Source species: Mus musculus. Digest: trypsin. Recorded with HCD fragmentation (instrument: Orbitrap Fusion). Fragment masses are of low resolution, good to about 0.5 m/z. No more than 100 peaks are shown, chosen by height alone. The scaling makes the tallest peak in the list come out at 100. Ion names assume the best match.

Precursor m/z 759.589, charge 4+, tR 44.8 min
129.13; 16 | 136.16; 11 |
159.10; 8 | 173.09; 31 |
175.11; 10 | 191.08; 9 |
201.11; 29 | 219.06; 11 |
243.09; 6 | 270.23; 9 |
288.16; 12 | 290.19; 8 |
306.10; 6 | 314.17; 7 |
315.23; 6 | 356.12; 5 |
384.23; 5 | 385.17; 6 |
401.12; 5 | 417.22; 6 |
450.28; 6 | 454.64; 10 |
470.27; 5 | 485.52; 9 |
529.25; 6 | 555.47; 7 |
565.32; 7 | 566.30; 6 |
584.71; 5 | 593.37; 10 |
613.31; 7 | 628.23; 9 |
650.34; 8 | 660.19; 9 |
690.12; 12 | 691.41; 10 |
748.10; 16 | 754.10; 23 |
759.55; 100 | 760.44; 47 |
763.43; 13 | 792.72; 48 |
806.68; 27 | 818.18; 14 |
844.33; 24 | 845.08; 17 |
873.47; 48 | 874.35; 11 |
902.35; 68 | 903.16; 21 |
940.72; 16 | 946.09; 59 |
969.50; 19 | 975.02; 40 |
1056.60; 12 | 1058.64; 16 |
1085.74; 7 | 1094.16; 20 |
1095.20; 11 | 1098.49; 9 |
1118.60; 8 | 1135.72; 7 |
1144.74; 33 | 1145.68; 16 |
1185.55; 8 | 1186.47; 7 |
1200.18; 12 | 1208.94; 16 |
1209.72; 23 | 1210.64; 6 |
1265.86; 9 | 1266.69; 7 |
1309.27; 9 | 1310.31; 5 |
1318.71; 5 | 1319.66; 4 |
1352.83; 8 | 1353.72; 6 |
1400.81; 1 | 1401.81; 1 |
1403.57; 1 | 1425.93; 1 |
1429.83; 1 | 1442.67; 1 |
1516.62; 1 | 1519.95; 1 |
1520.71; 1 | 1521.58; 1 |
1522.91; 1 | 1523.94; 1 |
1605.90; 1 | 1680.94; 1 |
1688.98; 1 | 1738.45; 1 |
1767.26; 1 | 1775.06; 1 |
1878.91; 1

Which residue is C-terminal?
K, that is, lysine.

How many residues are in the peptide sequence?
Its length is 27 residues.

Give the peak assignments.
129.13 y1-H2O, 173.09 a2, 201.11 b2, 314.17 b3-H2O, 384.23 y6²⁺, 401.12 b4-H2O, 450.28 y3, 485.52 y8²⁺, 565.32 y4, 593.37 y10²⁺, 763.43 y20³⁺, 806.68 y21³⁺, 818.18 b15²⁺, 844.33 y22³⁺, 873.47 y23³⁺, 902.35 y24³⁺ or b9-H2O, 946.09 y25³⁺, 969.50 y8 or b18²⁺, 975.02 y26³⁺, 1058.64 y18²⁺, 1094.16 y19²⁺, 1098.49 y9, 1144.74 y20²⁺, 1185.55 y10, 1186.47 y10 iso1, 1200.18 y21-H2O²⁺, 1208.94 y21²⁺, 1265.86 y22²⁺, 1309.27 y23²⁺, 1352.83 y24²⁺

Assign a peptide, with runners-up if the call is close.
* LSMSSLETASLRDENSESESDSDDRFK: 0.99

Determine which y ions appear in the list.
y3, y4, y6, y8, y9, y10, y18, y19, y20, y21, y22, y23, y24, y25 and y26.

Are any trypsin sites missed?
2 left uncut: after R12 and R25.

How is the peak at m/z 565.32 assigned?
The signal at m/z 565.32 corresponds to y4, namely the last 4 residues (DRFK), charge 1+.